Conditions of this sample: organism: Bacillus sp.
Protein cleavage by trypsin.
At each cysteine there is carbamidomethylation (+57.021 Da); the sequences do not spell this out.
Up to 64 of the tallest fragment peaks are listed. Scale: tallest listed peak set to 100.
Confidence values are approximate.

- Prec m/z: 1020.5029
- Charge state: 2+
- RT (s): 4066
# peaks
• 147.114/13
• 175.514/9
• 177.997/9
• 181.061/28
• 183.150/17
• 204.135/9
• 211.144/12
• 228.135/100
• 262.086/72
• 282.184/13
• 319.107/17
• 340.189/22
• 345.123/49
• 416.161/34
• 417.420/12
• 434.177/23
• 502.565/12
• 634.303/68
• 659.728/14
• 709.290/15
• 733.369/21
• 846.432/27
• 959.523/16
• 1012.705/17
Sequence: NM[Oxidation]TAIGQYEGIIVSLDDGK
Assignment confidence: 90%
Close rivals: -
Mods: oxidation on M2
Chemical formula: C87H142N22O32S
Mass error: +1.5 ppm
Matched intensity: 48%
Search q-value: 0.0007
Neutral mass: 2038.991 Da
Annotation: 147.114: y1 | 204.135: y2 | 262.086: b2 | 345.123: b3-H2O | 416.161: b4-H2O | 434.177: b4 | 634.303: y6 | 733.369: y7 | 959.523: y9